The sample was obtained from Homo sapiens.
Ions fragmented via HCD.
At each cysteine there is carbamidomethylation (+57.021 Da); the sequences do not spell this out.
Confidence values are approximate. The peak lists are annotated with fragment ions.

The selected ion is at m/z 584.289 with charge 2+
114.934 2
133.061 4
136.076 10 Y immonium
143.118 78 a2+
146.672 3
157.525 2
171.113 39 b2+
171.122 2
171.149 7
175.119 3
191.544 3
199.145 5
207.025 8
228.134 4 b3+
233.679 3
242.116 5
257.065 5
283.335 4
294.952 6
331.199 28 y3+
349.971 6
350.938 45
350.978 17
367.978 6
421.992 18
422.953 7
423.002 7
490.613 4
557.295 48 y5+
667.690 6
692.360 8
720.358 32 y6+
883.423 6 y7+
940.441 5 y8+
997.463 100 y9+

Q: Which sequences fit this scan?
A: AVGGYYPEPSK, probability 0.99

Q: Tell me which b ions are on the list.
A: b2 and b3.

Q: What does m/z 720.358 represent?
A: You are looking at y6+ at m/z 720.358, which corresponds to the last 6 residues (YPEPSK), charge 1+.